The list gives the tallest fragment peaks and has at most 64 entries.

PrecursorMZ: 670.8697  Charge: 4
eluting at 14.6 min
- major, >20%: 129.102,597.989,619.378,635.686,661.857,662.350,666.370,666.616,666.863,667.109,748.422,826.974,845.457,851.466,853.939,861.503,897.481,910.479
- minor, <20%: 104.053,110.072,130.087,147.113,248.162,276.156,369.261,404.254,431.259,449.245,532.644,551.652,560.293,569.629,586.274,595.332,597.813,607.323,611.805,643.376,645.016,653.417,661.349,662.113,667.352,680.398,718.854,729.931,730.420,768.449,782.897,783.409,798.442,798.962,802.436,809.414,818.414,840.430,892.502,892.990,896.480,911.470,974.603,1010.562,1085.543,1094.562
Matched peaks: y1+ = 147.11; y2+ = 276.16; y3+ = 404.25; y5+ = 619.38; y6+ = 748.42; y7+ = 861.50; y7++ = 431.26; y8+ = 974.60; y12++ = 680.40; y13++ = 729.93; y14+++ = 532.64; y15++ = 826.97; y15+++ = 551.65; y16++ = 892.50; y16+++ = 595.33; y18+++ = 667.35; b3+ = 369.26; b7+ = 768.45; b8+ = 897.48; b8++ = 449.25; b10+ = 1085.54; b11++ = 611.81; b13++ = 718.85; b14++ = 782.90; b15++ = 818.41; b16++ = 853.94; b16+++ = 569.63; b17++ = 910.48; b17+++ = 607.32; b18+++ = 645.02; b22+++ = 802.44; b23+++ = 845.46; y1-H2O+ = 129.10; y1-NH3+ = 130.09; y6-H2O+ = 730.42; b15-H2O++ = 809.41; p-H2O++++ = 666.37; p-NH3++++ = 666.62; immonium M = 104.05; immonium H = 110.07; p-NH3++++ iso1 = 666.86; p-NH3++++ iso2 = 667.11
Top candidate: VLRPSQSEMGHVDKAALLESKKEK [99%]
Bonds covered: 18 of 23 | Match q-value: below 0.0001 | Stretches of unproven order: V1-R3, P4-Q6, S20-K21

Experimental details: Species in the dataset: Nitratidesulfovibrio vulgaris str. Hildenborough and Methanococcus maripaludis S2. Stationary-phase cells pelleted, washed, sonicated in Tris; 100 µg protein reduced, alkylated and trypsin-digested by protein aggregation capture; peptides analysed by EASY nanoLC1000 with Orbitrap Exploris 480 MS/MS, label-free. The sample: treatment: monoculture; material: whole cells; medium: CCMA medium, anaerobic, 37 °C; time: stationary phase. Proteolysis was carried out with trypsin. The mass spectrometer used was Orbitrap Exploris 480, with HCD as the fragmentation method.